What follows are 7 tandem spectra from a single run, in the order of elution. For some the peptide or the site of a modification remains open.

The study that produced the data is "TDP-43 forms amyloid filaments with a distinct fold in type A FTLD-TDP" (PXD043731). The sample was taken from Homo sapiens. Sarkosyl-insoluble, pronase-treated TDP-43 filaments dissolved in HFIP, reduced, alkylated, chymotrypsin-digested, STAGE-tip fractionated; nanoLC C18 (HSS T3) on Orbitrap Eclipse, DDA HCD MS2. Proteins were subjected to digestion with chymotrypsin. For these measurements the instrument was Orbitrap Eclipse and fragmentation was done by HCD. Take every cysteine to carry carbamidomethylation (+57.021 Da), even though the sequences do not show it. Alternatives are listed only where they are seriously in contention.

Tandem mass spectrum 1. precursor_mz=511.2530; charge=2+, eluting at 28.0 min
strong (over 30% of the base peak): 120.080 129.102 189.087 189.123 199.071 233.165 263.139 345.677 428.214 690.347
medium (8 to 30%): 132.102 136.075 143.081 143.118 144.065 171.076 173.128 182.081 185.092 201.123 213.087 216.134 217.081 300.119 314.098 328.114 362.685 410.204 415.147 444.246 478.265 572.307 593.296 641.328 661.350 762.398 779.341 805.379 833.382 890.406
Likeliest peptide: KLSDQCTGL (strong)
PTMs: only the fixed ones
Molecular formula: C41H72N12O16S
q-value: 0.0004
Protein: Tubulin alpha-4A chain (TUBA4A, P68366)
Peptide ends: one end was not made by the enzyme
Order not fixed by the main ion series: K1-D4, C6-T7
Marked peaks:
y1 132.102
y2 189.123
b4 444.246
b5 572.307
b7 833.382
b8 890.406

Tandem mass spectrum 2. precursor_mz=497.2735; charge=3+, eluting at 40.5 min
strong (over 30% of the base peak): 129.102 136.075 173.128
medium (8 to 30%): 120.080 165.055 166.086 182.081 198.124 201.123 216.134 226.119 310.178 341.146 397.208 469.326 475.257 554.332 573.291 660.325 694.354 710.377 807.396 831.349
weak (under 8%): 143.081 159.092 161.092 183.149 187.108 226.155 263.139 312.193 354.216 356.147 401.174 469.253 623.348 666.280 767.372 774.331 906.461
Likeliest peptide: SLKPQPQDVVSKY at M+1 (very strong)
PTMs: none
Molecular formula: C67H109N17O21
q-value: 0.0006
Protein: CCAAT/enhancer-binding protein zeta (CEBPZ, Q03701)
Order not fixed by the main ion series: S1-L2, K3-Q5, P6-Q7, D8-V10
Marked peaks:
immonium Y 136.075
a2 173.128
y1 182.081
b2 201.123
y2 310.178
b3-17 312.193
int PQD 341.146
int KPQ 354.216
y3 397.208
b5 554.332
y6 710.377

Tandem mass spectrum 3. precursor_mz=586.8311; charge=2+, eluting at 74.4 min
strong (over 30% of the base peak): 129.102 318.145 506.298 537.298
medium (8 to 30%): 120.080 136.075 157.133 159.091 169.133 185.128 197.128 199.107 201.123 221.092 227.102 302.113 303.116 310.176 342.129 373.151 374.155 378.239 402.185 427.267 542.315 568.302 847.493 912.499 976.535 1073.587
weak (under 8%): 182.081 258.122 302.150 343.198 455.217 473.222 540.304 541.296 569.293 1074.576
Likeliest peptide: VPEDLLPVYK (very strong)
PTMs: none
Molecular formula: C56H89N11O16
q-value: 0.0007
Protein: Pyridoxal kinase (PDXK, O00764)
Peptide ends: one end was not made by the enzyme
Order not fixed by the main ion series: D4-L6, P7-V8, Y9-K10
Marked peaks:
y1-18 129.102
immonium Y 136.075
a2 169.133
b2 197.128
y2 310.176
int PED 342.129
y4 506.298
y9(2+) 537.298
y7 847.493
y8 976.535
y9 1073.587

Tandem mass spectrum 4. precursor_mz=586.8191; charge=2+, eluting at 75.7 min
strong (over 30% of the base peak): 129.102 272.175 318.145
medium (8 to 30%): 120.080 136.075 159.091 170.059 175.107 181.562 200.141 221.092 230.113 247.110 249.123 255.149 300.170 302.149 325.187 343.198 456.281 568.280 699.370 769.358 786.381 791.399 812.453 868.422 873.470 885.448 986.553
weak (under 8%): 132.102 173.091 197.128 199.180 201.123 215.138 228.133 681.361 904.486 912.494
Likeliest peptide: WLENKDVIGV (very strong)
PTMs: none
Molecular formula: C54H85N13O16
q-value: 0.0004
Protein: Protein-tyrosine kinase 2-beta (PTK2B, Q14289)
Peptide ends: one end was not made by the enzyme
Order not fixed by the main ion series: E3-D6, G9-V10
Marked peaks:
immonium W 159.091
y2 175.107
a2 272.175
b2 300.170
int KDV 343.198
int KDVI 456.281
b6-17 769.358
b6 786.381
b7-17 868.422
y8 873.470
b7 885.448
y9 986.553

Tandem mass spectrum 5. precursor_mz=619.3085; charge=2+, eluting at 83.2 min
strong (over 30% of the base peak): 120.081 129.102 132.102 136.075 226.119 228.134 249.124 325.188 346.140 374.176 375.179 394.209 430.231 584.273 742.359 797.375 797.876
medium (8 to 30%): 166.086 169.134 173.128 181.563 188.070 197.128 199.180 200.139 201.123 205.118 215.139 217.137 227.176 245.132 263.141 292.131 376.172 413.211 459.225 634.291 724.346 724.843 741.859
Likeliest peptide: EFSIYPAPQVS (weak)
Marked peaks:
immonium F 120.081
immonium Y 136.075
y2 205.118
a2 249.124
int PQV 325.188
b3-18 346.140
int PAPQ 394.209
y4-17 413.211
y4 430.231
b4-18 459.225

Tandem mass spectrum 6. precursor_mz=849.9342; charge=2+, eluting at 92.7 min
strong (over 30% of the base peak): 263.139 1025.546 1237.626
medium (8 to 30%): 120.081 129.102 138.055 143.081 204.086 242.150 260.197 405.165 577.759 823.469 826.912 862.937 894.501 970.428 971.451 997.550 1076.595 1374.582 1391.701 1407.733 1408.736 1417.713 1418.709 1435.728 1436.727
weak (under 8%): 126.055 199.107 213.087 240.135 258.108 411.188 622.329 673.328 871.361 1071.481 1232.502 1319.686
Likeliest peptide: LLREPVDAMPDPTPF at M+1 (strong)
PTMs: none
Molecular formula: C77H120N18O23S
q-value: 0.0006
Protein: Coiled-coil domain-containing protein 92 (CCDC92, Q53HC0)
Order not fixed by the main ion series: L1-D7, P10-D11, P12-T13, P14-F15
Marked peaks:
immonium F 120.081
int PT 199.107
int PD 213.087
y2 263.139
int PDPT 411.188
b7 823.469
b8 894.501
a9 997.550
b9 1025.546
y10-18 1071.481
b11 1237.626
a13 1407.733
a13+i 1408.736
b13-18 1417.713
b13-17 1418.709
b13 1435.728
b13+i 1436.727

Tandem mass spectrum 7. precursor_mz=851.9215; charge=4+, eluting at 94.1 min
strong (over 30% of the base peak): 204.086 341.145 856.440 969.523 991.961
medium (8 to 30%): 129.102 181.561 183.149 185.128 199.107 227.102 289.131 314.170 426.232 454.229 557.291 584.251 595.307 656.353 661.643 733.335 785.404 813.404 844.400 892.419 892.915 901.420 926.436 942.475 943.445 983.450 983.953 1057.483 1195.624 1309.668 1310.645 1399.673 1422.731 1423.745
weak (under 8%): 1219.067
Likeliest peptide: IAEVEKDAIPENLPPLTADFAEDKDVCKNY (strong)
PTMs: only the fixed ones
Molecular formula: C150H234N36O52S
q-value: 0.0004
Protein: Albumin (ALB, P02769)
Peptide ends: one end was not made by the enzyme
Order not fixed by the main ion series: I1-A2, V4-D7, P10-E11, P15-D23, K24-V26, C27-Y30
Marked peaks:
b2 185.128
int PE-28 199.107
int PE 227.102
int CK 289.131
b3 314.170
int PEN 341.145
int IPEN 454.229
y4 584.251
int PPLTAD 595.307
y17(3+) 661.643
b7 785.404
b8 856.440
y7 926.436
y16(2+) 943.445
b9 969.523
y17-17(2+) 983.450
y17-17(2+)+i 983.953
y17(2+) 991.961
b11 1195.624
b12 1309.668
y23(2+) 1310.645
b13 1422.731
b13+i 1423.745